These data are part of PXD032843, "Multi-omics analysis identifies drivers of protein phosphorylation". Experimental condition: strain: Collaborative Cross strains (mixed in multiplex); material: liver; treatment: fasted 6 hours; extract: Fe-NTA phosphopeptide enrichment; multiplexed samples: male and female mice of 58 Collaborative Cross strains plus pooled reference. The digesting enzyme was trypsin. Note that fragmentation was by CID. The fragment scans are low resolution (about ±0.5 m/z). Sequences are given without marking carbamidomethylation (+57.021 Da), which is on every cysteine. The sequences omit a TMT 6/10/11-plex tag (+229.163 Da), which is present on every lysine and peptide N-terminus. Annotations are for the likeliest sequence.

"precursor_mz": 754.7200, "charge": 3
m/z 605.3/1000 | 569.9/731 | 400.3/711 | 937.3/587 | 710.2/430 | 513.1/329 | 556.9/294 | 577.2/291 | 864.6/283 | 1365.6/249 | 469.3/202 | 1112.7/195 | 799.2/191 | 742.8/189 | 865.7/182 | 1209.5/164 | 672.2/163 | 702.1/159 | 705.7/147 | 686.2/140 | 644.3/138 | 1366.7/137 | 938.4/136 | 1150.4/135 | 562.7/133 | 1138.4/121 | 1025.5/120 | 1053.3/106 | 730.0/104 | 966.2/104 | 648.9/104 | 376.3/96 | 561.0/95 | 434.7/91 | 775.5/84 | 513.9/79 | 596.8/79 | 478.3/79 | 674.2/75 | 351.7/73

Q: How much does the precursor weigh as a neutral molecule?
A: 2261.138 Da, obtained as 3 × (m/z − 1.00728).

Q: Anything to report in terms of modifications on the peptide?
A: Yes. Modification list: phosphorylation on S12.

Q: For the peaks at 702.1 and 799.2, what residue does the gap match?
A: The observed gap, 97.1, agrees with the residue mass of proline (P), 97.1.

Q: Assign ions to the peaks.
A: [(376.3, "y1"), (702.1, "y4"), (351.7, "y4^2+"), (799.2, "y5"), (400.3, "y5^2+"), (966.2, "y6"), (1053.3, "y7"), (562.7, "y8^2+"), (686.2, "b5"), (1025.5, "b8"), (513.1, "b8^2+"), (1138.4, "b9"), (569.9, "b9^2+"), (1209.5, "b10"), (648.9, "b11^2+"), (434.7, "y6-98^2+"), (478.3, "y7-98^2+"), (1365.6, "b12-98"), (605.3, "b10^2+ or y3"), (1366.7, "b12-98 M+1")]

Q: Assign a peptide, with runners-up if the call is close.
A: SNGPTPELLASS[Phospho]PPDNK
Assignment confidence: 98%

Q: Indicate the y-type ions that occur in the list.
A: y1, y4, y5, y6, y7 and y8.